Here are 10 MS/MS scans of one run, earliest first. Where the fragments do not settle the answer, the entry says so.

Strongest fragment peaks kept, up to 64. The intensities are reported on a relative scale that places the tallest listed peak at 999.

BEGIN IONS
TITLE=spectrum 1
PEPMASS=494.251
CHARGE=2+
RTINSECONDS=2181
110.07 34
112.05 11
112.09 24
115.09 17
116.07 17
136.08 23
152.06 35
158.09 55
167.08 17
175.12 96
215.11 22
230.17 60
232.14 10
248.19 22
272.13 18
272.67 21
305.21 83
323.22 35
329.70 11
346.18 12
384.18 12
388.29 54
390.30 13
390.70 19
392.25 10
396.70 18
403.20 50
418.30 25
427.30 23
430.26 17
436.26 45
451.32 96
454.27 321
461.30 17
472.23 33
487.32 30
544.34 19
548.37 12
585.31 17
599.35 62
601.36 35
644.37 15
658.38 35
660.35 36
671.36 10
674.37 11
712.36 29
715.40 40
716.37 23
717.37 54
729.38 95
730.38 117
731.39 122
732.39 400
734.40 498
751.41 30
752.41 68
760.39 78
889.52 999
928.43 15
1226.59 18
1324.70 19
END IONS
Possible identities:
1. [TMTpro]-LS[Phospho]GGGGR	strong, 90%
Backbone bonds with an ion: 5 of 6 | Stretches of unproven order: none
Marked peaks: 175.12 [y1+]; 305.21 [intact tag]; 158.09 [y1-NH3+]; 403.20 [y5+]; 715.40 [b6-H3PO4+]; 658.38 [b5-H3PO4+]; 601.36 [b4-H3PO4+]; 472.23 [y6-H3PO4+]; 487.32 [b2-H3PO4+]; 418.30 [b1+]; 112.09 [R-NH3 immonium]; 215.11 [y2-NH3+]; 544.34 [b3-H3PO4+]; 272.13 [y3-NH3+]; 390.30 [a1+]; 346.18 [y4+]; 232.14 [y2+]

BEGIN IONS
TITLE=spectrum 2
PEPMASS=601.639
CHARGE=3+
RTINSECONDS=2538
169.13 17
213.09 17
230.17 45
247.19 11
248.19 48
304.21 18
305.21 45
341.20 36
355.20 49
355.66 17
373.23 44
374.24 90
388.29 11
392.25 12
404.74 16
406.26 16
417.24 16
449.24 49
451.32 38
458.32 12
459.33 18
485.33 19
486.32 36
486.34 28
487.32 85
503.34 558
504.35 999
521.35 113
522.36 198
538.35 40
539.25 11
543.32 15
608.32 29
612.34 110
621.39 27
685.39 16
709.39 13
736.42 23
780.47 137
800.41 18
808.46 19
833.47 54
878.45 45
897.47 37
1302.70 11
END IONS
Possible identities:
1. [TMTpro]-THS[Phospho]PVPDM[Oxidation]SK[TMTpro]	strong, 90%
Backbone bonds with an ion: 8 of 9 | Stretches of unproven order: P4-V5
Marked peaks: 612.34 [b3-H3PO4+]; 833.47 [y5-CH4SO+]; 449.24 [y5++]; 355.20 [b4-H3PO4++]; 305.21 [intact tag]; 538.35 [y2+]; 451.32 [y1+]; 897.47 [y5+]; 621.39 [y3-CH4SO+]; 736.42 [y4-CH4SO+]; 808.46 [b5-H3PO4+]; 800.41 [y4+]; 355.66 [b3++]; 404.74 [b5-H3PO4++]; 417.24 [y5-CH4SO++]; 406.26 [b1+]; 685.39 [y3+]; 543.32 [b2+]; 709.39 [b4-H3PO4+]

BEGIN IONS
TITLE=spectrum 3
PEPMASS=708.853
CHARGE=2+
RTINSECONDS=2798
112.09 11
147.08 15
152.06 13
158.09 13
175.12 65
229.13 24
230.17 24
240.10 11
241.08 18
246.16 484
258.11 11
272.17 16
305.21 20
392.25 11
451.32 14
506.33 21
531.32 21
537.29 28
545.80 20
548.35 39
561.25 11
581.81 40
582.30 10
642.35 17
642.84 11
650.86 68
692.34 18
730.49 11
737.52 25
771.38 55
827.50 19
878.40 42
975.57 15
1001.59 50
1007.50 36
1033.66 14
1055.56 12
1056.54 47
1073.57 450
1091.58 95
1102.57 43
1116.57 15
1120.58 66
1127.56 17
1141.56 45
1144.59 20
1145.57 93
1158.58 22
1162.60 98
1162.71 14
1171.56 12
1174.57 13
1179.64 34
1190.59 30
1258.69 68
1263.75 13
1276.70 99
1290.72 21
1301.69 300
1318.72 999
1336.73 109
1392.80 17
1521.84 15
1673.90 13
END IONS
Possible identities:
1. [TMTpro]-SRPLS[Phospho]MDAR	very strong, 99%
Backbone bonds with an ion: 4 of 8 | Stretches of unproven order: P3-D7
Marked peaks: 246.16 [y2+]; 1073.57 [b7-H3PO4+]; 175.12 [y1+]; 771.38 [y7-H3PO4+]; 548.35 [b2+]; 537.29 [b7-H3PO4++]; 229.13 [y2-NH3+]; 531.32 [b2-NH3+]; 305.21 [intact tag]; 827.50 [b5-H3PO4+]; 158.09 [y1-NH3+]; 561.25 [y5-H3PO4+]; 392.25 [b1+]; 112.09 [R-NH3 immonium]

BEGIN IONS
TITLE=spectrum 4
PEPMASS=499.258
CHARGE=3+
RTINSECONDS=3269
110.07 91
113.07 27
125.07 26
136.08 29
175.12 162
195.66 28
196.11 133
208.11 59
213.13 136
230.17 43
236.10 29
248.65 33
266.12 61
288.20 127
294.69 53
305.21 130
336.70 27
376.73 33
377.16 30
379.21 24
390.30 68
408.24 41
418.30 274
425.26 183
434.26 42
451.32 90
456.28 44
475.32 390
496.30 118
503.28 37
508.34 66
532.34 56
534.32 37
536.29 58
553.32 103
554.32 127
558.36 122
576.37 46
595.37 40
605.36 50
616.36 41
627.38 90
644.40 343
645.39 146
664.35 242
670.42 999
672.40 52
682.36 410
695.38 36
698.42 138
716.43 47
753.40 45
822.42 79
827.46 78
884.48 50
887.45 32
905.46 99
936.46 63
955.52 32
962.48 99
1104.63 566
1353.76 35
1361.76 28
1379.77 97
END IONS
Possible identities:
1. [TMTpro]-LGTS[Phospho]AEGAHLR	very strong, 98%
Backbone bonds with an ion: 10 of 10 | Stretches of unproven order: none
Marked peaks: 682.36 [y6+]; 475.32 [b2+]; 418.30 [b1+]; 664.35 [y6-H2O+]; 425.26 [y3+]; 175.12 [y1+]; 645.39 [b4-H3PO4+]; 213.13 [y3++]; 305.21 [intact tag]; 288.20 [y2+]; 558.36 [b3-H2O+]; 496.30 [y4+]; 553.32 [y5+]; 110.07 [H immonium]; 822.42 [y8-H3PO4+]; 390.30 [a1+]; 266.12 [int. GAH]; 536.29 [y5-NH3+]; 716.43 [b5-H3PO4+]; 576.37 [b3+]; 753.40 [y7+]; 408.24 [y3-NH3+]; 248.65 [y4++]; 379.21 [int. GAHL]

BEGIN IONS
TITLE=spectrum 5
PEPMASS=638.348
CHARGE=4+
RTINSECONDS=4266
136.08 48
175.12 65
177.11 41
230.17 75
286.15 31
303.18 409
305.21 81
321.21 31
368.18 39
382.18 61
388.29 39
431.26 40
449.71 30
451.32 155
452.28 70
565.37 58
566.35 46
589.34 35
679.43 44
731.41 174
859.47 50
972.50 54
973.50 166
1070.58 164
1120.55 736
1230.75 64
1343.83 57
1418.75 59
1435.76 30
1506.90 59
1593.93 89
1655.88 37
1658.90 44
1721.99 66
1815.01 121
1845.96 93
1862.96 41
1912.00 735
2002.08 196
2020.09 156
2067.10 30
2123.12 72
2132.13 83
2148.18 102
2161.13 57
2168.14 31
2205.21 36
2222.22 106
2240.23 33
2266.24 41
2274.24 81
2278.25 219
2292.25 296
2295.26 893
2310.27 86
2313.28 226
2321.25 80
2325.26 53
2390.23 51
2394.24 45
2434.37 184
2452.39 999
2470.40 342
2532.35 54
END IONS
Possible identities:
1. [TMTpro]-RSNS[Phospho]QSYIGRPIQLDK[TMTpro]	weak, 45%
2. [TMTpro]-RS[Phospho]NSQSYIGRPIQLDK[TMTpro]	weak, 40%
3. [TMTpro]-RSNSQS[Phospho]YIGRPIQLDK[TMTpro]	very weak, 5%
These differ only in where the modification sits.
Marked peaks for the leading candidate: 2002.08 [b15-H3PO4+]; 731.41 [b4-H3PO4+]; 451.32 [y1+]; 1593.93 [y11+]; 305.21 [intact tag]; 1721.99 [y12+]; 1230.75 [y8+]; 1506.90 [y10+]; 1343.83 [y9+]; 859.47 [b5-H3PO4+]; 136.08 [Y immonium]; 566.35 [y2+]; 679.43 [y3+]; 1435.76 [b10-H3PO4+]

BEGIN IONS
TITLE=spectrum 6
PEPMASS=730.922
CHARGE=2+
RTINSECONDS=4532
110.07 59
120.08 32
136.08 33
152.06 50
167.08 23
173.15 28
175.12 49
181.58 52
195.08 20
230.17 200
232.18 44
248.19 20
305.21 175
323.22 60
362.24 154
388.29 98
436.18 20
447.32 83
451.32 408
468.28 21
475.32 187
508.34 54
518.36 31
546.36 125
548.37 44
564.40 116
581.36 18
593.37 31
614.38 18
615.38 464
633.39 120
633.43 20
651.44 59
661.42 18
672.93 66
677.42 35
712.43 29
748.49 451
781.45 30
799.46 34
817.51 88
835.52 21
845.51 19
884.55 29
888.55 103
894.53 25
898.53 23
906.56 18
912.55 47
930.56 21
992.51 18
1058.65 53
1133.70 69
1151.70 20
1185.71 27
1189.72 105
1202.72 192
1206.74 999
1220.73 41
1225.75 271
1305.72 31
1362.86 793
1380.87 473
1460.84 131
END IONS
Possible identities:
1. [TMTpro]-GLAS[Phospho]PSLK[TMTpro]	very strong, 99%
Backbone bonds with an ion: 7 of 7 | Stretches of unproven order: none
Marked peaks: 615.38 [b4-H3PO4+]; 748.49 [y4+]; 451.32 [y1+]; 475.32 [b2+]; 305.21 [intact tag]; 362.24 [b1+]; 1460.84 [p+]; 546.36 [b3+]; 564.40 [y2+]; 888.55 [y6-H3PO4+]; 817.51 [y5-H3PO4+]; 447.32 [a2+]; 651.44 [y3+]; 912.55 [b7-H3PO4+]; 799.46 [b6-H3PO4+]; 518.36 [a3+]; 712.43 [b5-H3PO4+]; 633.43 [y3-H2O+]; 992.51 [b7-H2O+]

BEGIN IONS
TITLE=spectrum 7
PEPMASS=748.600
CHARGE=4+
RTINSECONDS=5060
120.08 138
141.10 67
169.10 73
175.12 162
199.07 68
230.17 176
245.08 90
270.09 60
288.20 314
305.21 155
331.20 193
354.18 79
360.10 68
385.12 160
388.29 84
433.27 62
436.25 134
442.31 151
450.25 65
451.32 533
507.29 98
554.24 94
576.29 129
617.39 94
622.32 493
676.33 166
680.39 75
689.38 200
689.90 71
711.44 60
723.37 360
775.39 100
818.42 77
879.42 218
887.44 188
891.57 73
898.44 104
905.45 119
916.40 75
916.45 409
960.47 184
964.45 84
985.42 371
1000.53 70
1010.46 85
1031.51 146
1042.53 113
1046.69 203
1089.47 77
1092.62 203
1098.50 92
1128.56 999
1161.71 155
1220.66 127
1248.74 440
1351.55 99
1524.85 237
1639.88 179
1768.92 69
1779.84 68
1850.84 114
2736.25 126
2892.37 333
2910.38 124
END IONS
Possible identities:
1. [TMTpro]-MADTSS[Phospho]MDEDFESDYK[TMTpro]K[TMTpro]	moderate, 65%
2. [TMTpro]-MADTS[Phospho]SMDEDFESDYK[TMTpro]K[TMTpro]	very weak, 35%
These differ only in where the modification sits.
Marked peaks for the leading candidate: 451.32 [y1+]; 622.32 [b3+]; 1248.74 [y5+]; 723.37 [b4+]; 1524.85 [y7+]; 879.42 [b6-H3PO4+]; 1046.69 [y3+]; 1639.88 [y8+]; 1161.71 [y4+]; 305.21 [intact tag]; 442.31 [y2++]; 120.08 [F immonium]; 436.25 [b1+]; 507.29 [b2+]; 1010.46 [b7-H3PO4+]; 680.39 [y6-H2O++]; 1768.92 [y9+]; 360.10 [int. DED]

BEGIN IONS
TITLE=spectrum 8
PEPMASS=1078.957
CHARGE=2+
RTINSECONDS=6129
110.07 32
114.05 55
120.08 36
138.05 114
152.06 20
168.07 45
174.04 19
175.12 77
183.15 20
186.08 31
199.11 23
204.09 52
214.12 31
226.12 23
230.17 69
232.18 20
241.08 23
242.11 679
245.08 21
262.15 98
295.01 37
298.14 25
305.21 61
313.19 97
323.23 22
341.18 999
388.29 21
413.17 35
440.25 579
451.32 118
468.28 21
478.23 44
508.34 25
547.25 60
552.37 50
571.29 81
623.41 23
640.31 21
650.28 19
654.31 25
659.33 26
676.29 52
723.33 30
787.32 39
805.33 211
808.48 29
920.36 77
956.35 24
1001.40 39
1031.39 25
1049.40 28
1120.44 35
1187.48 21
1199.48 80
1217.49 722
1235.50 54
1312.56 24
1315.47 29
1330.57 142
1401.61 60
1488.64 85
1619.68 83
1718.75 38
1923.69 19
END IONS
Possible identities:
1. [Acetyl]-AQVVMSALPAEDEES[Phospho]SESR	strong, 95%
Backbone bonds with an ion: 9 of 18 | Stretches of unproven order: S6-L8, P9-S15, S16-E17
Marked peaks: 341.18 [b3+]; 1217.49 [y11-H3PO4+]; 242.11 [b2+]; 440.25 [b4+]; 805.33 [y7-H3PO4+]; 1330.57 [y12-H3PO4+]; 262.15 [y2+]; 313.19 [a3+]; 1488.64 [y14-H3PO4+]; 1619.68 [y15-H3PO4+]; 571.29 [b5+]; 175.12 [y1+]; 920.36 [y8-H3PO4+]; 1401.61 [y13-H3PO4+]; 547.25 [y5-H3PO4+]; 114.05 [b1+]; 676.29 [y6-H3PO4+]; 478.23 [y4+]; 1718.75 [y16-H3PO4+]; 413.17 [int. PAED]; 1120.44 [y10-H3PO4+]; 214.12 [a2+]; 1315.47 [y11+]; 1049.40 [y9-H3PO4+]; 298.14 [int. PAE]; 640.31 [b6-H2O+]; 245.08 [int. ED]

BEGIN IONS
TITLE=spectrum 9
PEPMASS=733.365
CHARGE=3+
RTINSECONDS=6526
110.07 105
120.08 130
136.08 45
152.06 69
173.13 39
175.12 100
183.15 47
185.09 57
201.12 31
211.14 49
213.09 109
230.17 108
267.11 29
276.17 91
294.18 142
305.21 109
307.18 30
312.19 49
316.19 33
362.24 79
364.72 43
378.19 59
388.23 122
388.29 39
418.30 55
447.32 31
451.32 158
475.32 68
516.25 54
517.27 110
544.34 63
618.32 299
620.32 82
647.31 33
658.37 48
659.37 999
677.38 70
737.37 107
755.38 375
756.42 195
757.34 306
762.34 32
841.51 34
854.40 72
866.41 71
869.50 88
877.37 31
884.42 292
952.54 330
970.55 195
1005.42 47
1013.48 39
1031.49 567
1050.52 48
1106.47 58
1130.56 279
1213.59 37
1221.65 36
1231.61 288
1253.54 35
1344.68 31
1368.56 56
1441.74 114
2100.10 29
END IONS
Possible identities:
1. [TMTpro]-GIS[Phospho]DPLTVFEHTEAAAR	very strong, 99%
Backbone bonds with an ion: 13 of 16 | Stretches of unproven order: S3-D4
Marked peaks: 659.37 [b4-H3PO4+]; 1031.49 [y9+]; 755.38 [y7+]; 757.34 [b4+]; 618.32 [y6+]; 884.42 [y8+]; 1231.61 [y11+]; 1130.56 [y10+]; 756.42 [b5-H3PO4+]; 970.55 [b7-H3PO4+]; 294.18 [int. PLT-H2O]; 120.08 [F immonium]; 388.23 [y4+]; 1441.74 [y13+]; 517.27 [y5+]; 305.21 [intact tag]; 213.09 [int. DP]; 737.37 [y7-H2O+]; 110.07 [H immonium]; 175.12 [y1+]; 869.50 [b6-H3PO4+]; 362.24 [b1+]; 854.40 [b5+]; 866.41 [y8-H2O+]; 475.32 [b2+]; 544.34 [b3-H3PO4+]; 378.19 [y7++]; 185.09 [int. DP-CO]; 516.25 [y9++]; 312.19 [int. PLT]; 211.14 [int. PL]; 1050.52 [b7-H2O+]; 183.15 [int. PL-CO]; 173.13 [int. TV-CO]; 1013.48 [y9-H2O+]; 1213.59 [y11-H2O+]; 1344.68 [y12+]; 201.12 [int. TV]; 447.32 [a2+]; 267.11 [int. EH]

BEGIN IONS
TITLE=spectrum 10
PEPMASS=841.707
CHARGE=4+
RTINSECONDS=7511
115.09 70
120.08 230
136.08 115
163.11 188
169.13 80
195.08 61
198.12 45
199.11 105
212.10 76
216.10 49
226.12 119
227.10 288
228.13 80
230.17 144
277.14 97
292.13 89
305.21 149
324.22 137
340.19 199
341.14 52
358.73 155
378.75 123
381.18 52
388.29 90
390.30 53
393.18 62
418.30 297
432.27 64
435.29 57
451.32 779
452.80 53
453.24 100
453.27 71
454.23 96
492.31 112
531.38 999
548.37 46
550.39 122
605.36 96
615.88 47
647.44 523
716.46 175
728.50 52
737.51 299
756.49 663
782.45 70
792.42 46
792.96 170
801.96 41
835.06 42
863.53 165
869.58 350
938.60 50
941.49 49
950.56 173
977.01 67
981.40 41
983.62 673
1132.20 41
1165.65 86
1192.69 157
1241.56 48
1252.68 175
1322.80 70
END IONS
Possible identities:
1. [TMTpro]-ILPQINPELLYQTSVSSQSFS[Phospho]PVK[TMTpro]	very strong, 99%
Backbone bonds with an ion: 9 of 23 | Stretches of unproven order: P3-Q4, P7-L9, L10-S21
Marked peaks: 531.38 [b2+]; 451.32 [y1+]; 983.62 [b6+]; 756.49 [b4+]; 647.44 [y3+]; 869.58 [b5+]; 418.30 [b1+]; 227.10 [int. PE]; 120.08 [F immonium]; 340.19 [int. PEL]; 716.46 [y4-H3PO4+]; 1252.68 [y9-H3PO4+]; 950.56 [y6-H3PO4+]; 863.53 [y5-H3PO4+]; 1192.69 [b8-NH3+]; 358.73 [y4-H3PO4++]; 305.21 [intact tag]; 324.22 [y3++]; 550.39 [y2+]; 226.12 [int. PQ]; 136.08 [Y immonium]; 199.11 [int. PE-CO]; 453.24 [int. PQIN]; 454.23 [int. INPE]; 292.13 [int. YQ]; 1165.65 [y8-H3PO4+]; 228.13 [int. IN]; 212.10 [int. NP]; 453.27 [int. PELL]; 1322.80 [b9+]; 432.27 [y5-H3PO4++]; 393.18 [int. YQT]; 390.30 [a1+]; 341.14 [int. NPE]; 728.50 [a4+]; 216.10 [int. SQ]; 198.12 [int. PQ-CO]

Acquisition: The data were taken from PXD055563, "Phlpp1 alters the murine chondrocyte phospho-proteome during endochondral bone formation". The sample originates from Mus musculus. Experimental condition: material: chondrocytes; extract: phosphopeptide enriched (Fe-NTA); fraction: 04. The proteins had been digested by trypsin. The experiment used Orbitrap Fusion Lumos as its mass spectrometer.